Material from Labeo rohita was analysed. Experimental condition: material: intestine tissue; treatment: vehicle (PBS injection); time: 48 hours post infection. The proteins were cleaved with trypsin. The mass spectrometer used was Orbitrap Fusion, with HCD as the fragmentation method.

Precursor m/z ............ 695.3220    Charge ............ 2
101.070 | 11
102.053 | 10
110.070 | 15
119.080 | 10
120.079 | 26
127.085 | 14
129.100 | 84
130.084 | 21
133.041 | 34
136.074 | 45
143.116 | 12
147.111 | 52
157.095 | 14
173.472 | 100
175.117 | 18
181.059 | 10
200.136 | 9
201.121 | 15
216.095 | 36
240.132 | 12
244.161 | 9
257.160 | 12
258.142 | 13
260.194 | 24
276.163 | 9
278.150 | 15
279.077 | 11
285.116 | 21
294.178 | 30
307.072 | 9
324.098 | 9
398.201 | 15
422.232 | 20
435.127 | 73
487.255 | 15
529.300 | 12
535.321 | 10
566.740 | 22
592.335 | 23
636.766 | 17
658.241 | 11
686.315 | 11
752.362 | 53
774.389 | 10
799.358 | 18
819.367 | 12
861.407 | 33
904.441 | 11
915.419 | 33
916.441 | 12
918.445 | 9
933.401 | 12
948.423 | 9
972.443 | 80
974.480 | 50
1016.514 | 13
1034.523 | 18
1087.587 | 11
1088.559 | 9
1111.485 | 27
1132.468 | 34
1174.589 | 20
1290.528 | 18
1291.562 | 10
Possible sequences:
1. VGTC(cam)GYC(cam)GLQFK (prob. 0.99)
Elemental formula: C60H92N16O18S2; Calculated mass: 1388.6217 Da; Precursor error: +5.6 ppm; Share of listed intensity explained: 46%; Backbone bonds with an ion: 11 of 11; Source protein: NADH dehydrogenase [ubiquinone] iron-sulfur protein 6, mitochondrial (H4Q32_005982, A0ABQ8LQS4)
Ions assigned:
* 147.111 = y1
* 294.178 = y2
* 422.232 = y3
* 535.321 = y4
* 592.335 = y5
* 752.362 = y6
* 915.419 = y7
* 972.443 = y8
* 1132.468 = y9
* 566.740 = y9^2
* 1290.528 = y11
* 157.095 = b2
* 258.142 = b3
* 130.084 = y1-NH3
* 636.766 = y11-H2O^2
* 240.132 = b3-H2O
* 129.100 = a2
* 686.315 = p-H2O^2
* 101.070 = imm. Q
* 120.079 = imm. F
* 133.041 = imm. C(cam)
* 136.074 = imm. Y